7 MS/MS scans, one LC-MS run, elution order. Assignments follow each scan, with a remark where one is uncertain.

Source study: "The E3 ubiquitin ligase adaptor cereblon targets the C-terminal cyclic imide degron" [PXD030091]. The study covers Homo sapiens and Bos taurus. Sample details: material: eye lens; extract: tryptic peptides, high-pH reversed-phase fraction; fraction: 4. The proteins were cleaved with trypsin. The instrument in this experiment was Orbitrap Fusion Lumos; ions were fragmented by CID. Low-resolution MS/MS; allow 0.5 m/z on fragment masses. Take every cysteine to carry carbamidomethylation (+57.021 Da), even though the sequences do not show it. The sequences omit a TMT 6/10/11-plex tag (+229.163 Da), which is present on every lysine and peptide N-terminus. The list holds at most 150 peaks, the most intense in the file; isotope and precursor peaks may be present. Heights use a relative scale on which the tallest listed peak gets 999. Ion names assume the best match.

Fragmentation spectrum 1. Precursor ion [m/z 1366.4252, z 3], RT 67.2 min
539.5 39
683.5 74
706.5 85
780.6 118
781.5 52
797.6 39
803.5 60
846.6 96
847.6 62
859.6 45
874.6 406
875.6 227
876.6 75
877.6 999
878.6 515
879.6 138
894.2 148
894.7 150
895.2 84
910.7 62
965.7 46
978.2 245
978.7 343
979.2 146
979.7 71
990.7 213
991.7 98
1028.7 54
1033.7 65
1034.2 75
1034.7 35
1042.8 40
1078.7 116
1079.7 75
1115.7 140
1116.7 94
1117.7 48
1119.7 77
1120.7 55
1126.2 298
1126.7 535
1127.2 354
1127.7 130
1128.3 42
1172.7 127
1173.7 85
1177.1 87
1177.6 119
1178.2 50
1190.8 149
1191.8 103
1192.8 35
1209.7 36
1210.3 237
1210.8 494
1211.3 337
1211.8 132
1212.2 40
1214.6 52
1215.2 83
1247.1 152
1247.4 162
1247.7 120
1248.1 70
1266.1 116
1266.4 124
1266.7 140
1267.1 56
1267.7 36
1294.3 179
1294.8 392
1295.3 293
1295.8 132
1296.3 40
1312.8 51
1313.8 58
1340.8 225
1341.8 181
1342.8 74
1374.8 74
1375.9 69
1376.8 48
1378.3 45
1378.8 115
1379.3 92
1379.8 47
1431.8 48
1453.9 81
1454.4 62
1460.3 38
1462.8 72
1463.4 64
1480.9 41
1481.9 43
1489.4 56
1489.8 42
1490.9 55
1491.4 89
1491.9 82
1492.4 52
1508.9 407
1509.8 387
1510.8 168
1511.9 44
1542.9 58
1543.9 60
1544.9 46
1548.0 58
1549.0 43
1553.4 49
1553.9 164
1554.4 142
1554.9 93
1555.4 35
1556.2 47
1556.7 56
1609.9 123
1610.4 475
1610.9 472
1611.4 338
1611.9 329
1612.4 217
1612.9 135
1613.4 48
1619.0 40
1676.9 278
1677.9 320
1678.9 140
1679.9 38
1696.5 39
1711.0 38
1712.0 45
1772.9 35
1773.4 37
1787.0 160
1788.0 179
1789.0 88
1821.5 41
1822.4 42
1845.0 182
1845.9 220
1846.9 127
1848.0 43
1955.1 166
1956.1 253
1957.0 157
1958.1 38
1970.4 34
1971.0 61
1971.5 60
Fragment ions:
- 539.5: y2
- 683.5: y4
- 706.5: b6
- 780.6: y5
- 781.5: y5 M+1
- 803.5: b7
- 846.6: a8
- 859.6: y6-H2O
- 874.6: b8
- 875.6: b8 M+1
- 877.6: y6
- 878.6: y6 M+1
- 894.2: y13++
- 978.2: y15++
- 990.7: y7
- 991.7: y7 M+1
- 1028.7: b10
- 1115.7: b11
- 1116.7: b11 M+1
- 1119.7: y8
- 1120.7: y8 M+1
- 1126.7: y18++
- 1172.7: b12 or y9-H2O
- 1190.8: y9
- 1191.8: y9 M+1
- 1210.8: y20++
- 1247.4: y36+++
- 1266.4: b28-H2O++ or y37+++
- 1294.8: y22++
- 1340.8: b14
- 1341.8: b14 M+1
- 1378.8: y24++
- 1453.9: b29++ or y26-H2O++
- 1462.8: y26++
- 1489.4: b30++
- 1490.9: b16-H2O
- 1491.4: y27++
- 1508.9: b16
- 1509.8: b16 M+1
- 1548.0: y10
- 1549.0: y10 M+1
- 1553.9: b31++
- 1610.4: b32++
- 1619.0: y11
- 1676.9: b18
- 1677.9: b18 M+1
- 1772.9: y34++
- 1787.0: y13
- 1788.0: y13 M+1
- 1845.0: b20
- 1845.9: b20 M+1
- 1955.1: y15
Peptide: AGPPPGPAPGSGPAPAPAPAPAQ(deam)PAPAAKAELPPGSYK isolated at M+1
Conf.: fairly high, 90%

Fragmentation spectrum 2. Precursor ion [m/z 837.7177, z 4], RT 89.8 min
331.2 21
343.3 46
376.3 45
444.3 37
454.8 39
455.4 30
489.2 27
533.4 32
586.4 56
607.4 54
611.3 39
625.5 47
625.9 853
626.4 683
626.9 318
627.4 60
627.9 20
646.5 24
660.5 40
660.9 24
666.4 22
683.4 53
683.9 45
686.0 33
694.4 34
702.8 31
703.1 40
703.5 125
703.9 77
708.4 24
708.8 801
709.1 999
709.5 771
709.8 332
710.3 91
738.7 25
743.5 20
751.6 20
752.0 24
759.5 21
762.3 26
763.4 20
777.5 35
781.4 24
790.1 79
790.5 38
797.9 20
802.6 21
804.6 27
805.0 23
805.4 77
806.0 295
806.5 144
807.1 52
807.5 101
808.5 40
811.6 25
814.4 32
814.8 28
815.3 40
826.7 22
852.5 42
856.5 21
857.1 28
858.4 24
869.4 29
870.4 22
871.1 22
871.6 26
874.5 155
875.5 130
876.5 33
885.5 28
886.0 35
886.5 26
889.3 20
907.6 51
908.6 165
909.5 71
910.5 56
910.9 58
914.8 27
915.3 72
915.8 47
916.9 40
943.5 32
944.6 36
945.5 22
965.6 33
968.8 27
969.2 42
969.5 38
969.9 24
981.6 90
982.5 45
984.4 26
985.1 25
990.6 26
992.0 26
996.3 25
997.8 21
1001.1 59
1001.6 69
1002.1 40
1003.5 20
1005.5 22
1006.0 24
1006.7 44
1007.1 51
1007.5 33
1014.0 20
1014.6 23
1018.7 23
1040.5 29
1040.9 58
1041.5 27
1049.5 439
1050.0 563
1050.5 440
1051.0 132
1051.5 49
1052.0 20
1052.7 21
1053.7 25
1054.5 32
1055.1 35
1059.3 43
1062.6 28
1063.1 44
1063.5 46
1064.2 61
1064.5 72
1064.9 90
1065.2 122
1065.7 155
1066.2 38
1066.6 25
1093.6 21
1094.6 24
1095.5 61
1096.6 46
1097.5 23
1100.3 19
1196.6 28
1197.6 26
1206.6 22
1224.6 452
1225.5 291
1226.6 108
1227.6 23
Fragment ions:
- 331.2: b1
- 376.3: y1
- 444.3: b2
- 586.4: y3
- 607.4: b3
- 625.9: y8++
- 694.4: b4
- 709.1: y16+++
- 781.4: b5
- 852.5: b6
- 908.6: y6
- 909.5: y6 M+1
- 981.6: b7
- 982.5: b7 M+1
- 1050.0: b17++
- 1064.9: y7
- 1095.5: b8
- 1096.6: b8 M+1
- 1224.6: b9
- 1225.5: b9 M+1
Peptide: TLYSSAENEPPVPLVRN(deam)WRPPQPIK
Conf.: fairly high, 85%

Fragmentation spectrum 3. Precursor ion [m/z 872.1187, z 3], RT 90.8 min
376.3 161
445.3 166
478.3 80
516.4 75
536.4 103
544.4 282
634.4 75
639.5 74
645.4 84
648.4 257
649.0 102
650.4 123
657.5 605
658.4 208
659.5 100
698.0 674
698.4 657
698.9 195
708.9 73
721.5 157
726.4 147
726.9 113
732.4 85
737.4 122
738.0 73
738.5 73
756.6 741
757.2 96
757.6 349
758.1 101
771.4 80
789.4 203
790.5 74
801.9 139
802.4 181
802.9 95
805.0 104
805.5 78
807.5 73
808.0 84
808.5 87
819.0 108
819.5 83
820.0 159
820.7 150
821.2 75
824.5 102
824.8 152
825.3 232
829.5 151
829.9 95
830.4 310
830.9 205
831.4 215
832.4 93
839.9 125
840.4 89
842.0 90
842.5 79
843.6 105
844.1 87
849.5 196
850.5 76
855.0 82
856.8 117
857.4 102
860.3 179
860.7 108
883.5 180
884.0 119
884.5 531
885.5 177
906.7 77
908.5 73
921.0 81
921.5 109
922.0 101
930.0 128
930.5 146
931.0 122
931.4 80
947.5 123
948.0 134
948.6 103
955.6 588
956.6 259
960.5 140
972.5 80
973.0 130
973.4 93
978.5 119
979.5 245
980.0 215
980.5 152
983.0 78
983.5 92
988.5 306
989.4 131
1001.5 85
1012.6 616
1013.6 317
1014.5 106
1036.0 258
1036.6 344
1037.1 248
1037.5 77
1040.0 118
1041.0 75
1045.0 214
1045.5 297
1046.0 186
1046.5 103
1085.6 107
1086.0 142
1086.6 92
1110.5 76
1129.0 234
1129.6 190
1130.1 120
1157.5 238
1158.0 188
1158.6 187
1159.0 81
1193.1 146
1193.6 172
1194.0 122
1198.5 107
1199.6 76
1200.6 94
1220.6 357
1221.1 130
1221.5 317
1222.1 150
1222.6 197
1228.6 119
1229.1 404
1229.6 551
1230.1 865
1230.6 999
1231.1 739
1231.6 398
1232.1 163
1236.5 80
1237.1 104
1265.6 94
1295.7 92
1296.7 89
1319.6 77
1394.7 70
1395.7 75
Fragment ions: no assignments
Peptide: unidentified

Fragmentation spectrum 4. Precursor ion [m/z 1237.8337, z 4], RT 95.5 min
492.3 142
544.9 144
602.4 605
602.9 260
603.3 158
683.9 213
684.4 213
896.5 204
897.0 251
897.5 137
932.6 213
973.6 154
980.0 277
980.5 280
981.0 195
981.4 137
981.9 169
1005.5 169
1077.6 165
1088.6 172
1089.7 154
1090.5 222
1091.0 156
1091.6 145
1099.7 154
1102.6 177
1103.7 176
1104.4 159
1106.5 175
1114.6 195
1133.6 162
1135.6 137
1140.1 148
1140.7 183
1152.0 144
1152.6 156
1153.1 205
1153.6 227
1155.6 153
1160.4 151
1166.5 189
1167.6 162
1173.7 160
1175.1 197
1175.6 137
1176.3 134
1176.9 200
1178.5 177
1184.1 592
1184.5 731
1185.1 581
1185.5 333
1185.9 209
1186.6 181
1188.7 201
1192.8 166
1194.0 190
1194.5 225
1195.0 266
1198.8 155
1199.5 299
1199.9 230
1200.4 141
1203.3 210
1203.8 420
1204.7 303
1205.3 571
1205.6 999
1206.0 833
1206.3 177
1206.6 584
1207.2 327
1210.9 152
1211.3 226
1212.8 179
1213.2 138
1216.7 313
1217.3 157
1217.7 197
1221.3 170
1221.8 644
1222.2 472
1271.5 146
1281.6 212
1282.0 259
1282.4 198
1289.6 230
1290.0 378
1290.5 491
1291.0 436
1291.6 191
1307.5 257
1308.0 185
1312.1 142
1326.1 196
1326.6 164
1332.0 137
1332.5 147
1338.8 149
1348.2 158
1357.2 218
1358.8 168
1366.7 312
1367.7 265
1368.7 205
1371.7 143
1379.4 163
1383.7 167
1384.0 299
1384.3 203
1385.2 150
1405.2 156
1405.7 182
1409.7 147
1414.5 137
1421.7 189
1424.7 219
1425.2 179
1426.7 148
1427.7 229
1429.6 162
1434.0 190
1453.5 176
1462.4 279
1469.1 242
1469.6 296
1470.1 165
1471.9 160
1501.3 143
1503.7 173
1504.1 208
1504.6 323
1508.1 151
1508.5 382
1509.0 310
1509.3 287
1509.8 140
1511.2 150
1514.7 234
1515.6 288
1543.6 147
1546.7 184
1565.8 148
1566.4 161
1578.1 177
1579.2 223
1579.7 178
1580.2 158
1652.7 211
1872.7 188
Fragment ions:
- 492.3: y4
- 602.4: b7++
- 973.6: b5
- 1088.6: b6
- 1114.6: y9
- 1140.1: y20++
- 1184.5: b17++
- 1203.8: b7
- 1213.2: b18++
- 1290.5: y23++
- 1366.7: b8
- 1367.7: b8 M+1
- 1371.7: y11
- 1384.3: b21++
- 1469.1: y26++
- 1515.6: y13
- 1652.7: y14
Peptide: KGELSDDYPSLQAM(ox)GWDGNEVGSFHVHSGAWVCSQ(deam)FPGYR isolated at M+2
Conf.: low, 45%
Other possibilities: KGELSDDYPSLQAM(ox)GWDGNEVGSFHVHSGAWVCSQFPGYR isolated at M+3 (very low, 30%); KGELSDDYPSLQAM(ox)GWDGN(deam)EVGSFHVHSGAWVCSQFPGYR isolated at M+2 (very low, 15%)
The 1 Da shift has two readings: isotope or deamidation.

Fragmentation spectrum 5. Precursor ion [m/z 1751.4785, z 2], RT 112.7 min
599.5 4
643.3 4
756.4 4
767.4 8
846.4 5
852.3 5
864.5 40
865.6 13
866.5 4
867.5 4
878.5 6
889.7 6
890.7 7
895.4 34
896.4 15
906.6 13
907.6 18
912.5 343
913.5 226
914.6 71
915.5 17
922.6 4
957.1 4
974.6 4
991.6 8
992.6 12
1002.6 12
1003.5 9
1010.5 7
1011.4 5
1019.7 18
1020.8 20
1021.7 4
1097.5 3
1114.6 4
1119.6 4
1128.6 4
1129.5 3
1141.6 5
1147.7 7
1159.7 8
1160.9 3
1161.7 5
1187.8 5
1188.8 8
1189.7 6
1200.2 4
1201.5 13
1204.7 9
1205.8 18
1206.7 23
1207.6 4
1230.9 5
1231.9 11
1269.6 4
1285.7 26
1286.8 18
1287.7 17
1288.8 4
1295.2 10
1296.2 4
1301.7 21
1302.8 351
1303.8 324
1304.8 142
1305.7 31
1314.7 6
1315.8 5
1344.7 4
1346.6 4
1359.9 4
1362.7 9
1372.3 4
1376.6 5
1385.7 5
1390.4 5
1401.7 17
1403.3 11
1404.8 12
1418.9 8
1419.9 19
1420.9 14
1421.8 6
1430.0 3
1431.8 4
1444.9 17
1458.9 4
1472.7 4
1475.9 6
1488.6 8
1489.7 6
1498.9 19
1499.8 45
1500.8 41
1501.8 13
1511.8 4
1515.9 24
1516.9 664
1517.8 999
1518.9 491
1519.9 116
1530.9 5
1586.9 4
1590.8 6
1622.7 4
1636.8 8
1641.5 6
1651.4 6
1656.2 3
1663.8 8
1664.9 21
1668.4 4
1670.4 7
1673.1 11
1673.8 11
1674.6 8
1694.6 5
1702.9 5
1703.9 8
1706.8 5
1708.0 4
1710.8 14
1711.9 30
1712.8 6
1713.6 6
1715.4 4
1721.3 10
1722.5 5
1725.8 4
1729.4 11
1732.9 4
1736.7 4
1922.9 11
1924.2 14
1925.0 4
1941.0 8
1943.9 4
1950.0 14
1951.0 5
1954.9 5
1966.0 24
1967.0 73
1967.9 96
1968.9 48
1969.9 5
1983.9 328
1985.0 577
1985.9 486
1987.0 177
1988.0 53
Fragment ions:
- 895.4: y9-NH3
- 896.4: y9-NH3 M+1
- 912.5: y9
- 913.5: y9 M+1
- 1285.7: b7-NH3
- 1286.8: b7-NH3 M+1
- 1302.8: b7
- 1303.8: b7 M+1
- 1499.8: b9-NH3
- 1500.8: b9-NH3 M+1
- 1516.9: b9
- 1966.0: y20-H2O
- 1967.0: y20-NH3
- 1967.9: y20-NH3 M+1
- 1983.9: y20
Peptide: KYRIPADVDPLAITSSLSSDGVLTVNGPR isolated at M+2
Conf.: fairly high, 85%
Other possibilities: KYRIPADVDPLAITSSLSSDGVLTVN(deam)GPR isolated at M+1 (very low, 5%)
The 1 Da shift has two readings: isotope or deamidation.

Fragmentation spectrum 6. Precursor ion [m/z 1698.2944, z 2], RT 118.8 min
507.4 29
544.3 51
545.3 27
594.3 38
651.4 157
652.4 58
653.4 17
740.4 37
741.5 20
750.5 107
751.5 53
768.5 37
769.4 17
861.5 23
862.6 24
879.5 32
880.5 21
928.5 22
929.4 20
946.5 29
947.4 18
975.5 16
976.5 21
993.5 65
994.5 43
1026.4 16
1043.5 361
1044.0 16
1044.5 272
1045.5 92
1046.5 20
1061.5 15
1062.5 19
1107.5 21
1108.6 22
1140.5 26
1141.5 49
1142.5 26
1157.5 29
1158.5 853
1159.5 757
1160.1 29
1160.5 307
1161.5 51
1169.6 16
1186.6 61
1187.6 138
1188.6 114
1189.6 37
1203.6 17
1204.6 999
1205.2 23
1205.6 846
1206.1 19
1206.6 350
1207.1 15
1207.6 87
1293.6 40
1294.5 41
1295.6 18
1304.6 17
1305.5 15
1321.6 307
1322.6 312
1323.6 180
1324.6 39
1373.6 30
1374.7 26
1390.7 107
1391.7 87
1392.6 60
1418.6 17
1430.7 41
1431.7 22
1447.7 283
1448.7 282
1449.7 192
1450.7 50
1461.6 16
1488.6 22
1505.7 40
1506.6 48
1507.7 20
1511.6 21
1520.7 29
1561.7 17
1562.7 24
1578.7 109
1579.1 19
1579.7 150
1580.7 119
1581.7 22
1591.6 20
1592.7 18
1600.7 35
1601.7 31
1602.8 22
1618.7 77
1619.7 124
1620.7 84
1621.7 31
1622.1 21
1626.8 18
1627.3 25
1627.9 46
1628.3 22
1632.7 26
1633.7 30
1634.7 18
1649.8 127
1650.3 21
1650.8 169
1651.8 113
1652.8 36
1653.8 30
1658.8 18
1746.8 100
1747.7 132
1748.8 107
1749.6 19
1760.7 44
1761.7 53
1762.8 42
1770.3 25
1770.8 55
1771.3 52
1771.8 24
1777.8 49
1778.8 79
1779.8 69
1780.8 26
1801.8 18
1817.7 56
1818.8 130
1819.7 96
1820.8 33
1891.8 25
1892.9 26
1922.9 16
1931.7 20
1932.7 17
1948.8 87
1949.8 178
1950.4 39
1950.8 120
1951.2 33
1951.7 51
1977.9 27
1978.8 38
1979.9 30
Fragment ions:
- 507.4: y2
- 544.3: b2
- 594.3: y3
- 651.4: y4
- 652.4: y4 M+1
- 740.4: a4
- 750.5: y5 or b4-H2O
- 768.5: b4
- 769.4: b4 M+1
- 861.5: y6-H2O
- 862.6: y6-NH3
- 879.5: y6
- 880.5: y6 M+1
- 928.5: b5
- 976.5: y7-NH3
- 993.5: y7
- 994.5: y7 M+1
- 1043.5: b6
- 1107.5: y8
- 1140.5: b7-H2O
- 1141.5: b7-NH3
- 1142.5: b7-NH3 M+1
- 1158.5: b7
- 1159.5: b7 M+1
- 1186.6: y9-H2O
- 1187.6: y9-NH3
- 1188.6: y9-NH3 M+1
- 1204.6: y9
- 1293.6: a8
- 1304.6: b8-NH3
- 1305.5: b8-NH3 M+1
- 1321.6: b8
- 1322.6: b8 M+1
- 1390.7: y10
- 1391.7: y10 M+1
- 1418.6: b9
- 1430.7: y11-NH3
- 1431.7: y11-NH3 M+1
- 1447.7: y11
- 1448.7: y11 M+1
- 1488.6: b10-NH3
- 1505.7: b10
- 1578.7: y12
- 1600.7: b11-H2O
- 1618.7: b11
- 1649.8: y13
- 1746.8: b12
- 1747.7: b12 M+1
- 1777.8: y14
- 1817.7: b13
- 1948.8: b14
Peptide: QWE(-h2o)ICDDYPSLQAMGWPNNEVGSMK
Conf.: low, 50%
Other possibilities: QWEICD(-h2o)DYPSLQAMGWPNNEVGSMK (very low, 30%); QWEICDD(-h2o)YPSLQAMGWPNNEVGSMK (very low, 5%)
The site of the modification is ambiguous.

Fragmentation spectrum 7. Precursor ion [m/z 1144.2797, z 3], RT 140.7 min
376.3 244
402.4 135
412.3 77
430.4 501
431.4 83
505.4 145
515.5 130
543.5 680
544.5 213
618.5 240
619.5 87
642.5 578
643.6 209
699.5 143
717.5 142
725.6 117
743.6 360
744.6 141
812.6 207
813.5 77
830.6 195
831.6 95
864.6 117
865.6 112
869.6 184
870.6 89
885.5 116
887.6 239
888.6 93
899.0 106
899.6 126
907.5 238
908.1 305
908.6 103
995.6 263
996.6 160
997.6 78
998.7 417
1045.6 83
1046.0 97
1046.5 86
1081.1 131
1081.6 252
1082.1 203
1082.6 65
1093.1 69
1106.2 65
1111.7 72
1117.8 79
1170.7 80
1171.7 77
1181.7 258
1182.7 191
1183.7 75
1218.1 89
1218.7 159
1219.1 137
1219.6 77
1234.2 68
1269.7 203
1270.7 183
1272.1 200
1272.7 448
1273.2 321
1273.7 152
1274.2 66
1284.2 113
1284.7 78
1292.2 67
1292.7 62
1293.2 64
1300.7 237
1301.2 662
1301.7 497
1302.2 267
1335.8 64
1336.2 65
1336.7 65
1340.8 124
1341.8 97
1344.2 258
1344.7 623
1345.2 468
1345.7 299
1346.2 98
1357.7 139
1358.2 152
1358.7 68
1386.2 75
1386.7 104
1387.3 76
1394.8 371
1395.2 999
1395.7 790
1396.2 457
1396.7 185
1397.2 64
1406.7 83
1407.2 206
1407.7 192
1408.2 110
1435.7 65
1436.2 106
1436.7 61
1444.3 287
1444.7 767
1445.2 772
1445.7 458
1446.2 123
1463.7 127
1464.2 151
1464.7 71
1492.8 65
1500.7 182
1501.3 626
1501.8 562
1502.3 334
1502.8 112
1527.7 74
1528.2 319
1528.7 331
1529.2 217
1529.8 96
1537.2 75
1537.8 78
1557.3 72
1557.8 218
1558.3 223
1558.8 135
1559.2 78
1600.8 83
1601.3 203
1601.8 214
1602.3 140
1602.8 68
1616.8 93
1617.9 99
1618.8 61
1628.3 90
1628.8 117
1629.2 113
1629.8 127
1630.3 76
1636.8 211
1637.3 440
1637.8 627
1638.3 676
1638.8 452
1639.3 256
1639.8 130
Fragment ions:
- 376.3: y1
- 402.4: a2
- 412.3: b2-H2O
- 430.4: b2
- 431.4: b2 M+1
- 505.4: y2
- 515.5: a3
- 543.5: b3
- 544.5: b3 M+1
- 618.5: y3
- 619.5: y3 M+1
- 642.5: b4
- 643.6: b4 M+1
- 699.5: y4-H2O
- 717.5: y4
- 725.6: b5-H2O
- 743.6: b5
- 744.6: b5 M+1
- 812.6: b6-H2O
- 813.5: b6-H2O M+1
- 830.6: b6
- 831.6: b6 M+1
- 864.6: y5
- 869.6: b7-H2O
- 870.6: b7-H2O M+1
- 887.6: b7
- 888.6: b7 M+1
- 908.1: y13++
- 995.6: y6
- 996.6: y6 M+1
- 1046.0: y15++
- 1081.6: y16++
- 1170.7: b9
- 1181.7: y8
- 1182.7: y8 M+1
- 1218.7: b20++
- 1269.7: b10
- 1270.7: b10 M+1
- 1272.7: y19++
- 1284.2: b21++
- 1292.2: y20-H2O++
- 1301.2: y20++
- 1335.8: y21-H2O++
- 1340.8: b11
- 1341.8: b11 M+1
- 1344.7: y21++
- 1357.7: b22++
- 1395.2: y22++
- 1407.2: b23++
- 1445.2: y23++
- 1463.7: b24++
- 1501.3: y24++
- 1528.7: b25++
- 1558.3: y25++
- 1616.8: b13
- 1617.9: b13 M+1
Peptide: SIIVTSGPWVAFEQ(deam)SNFRGEMFVLEK
Conf.: low, 50%
Other possibilities: SIIVTSGPWVAFEQSN(deam)FRGEMFVLEK (very low, 25%)
The site of the modification is ambiguous.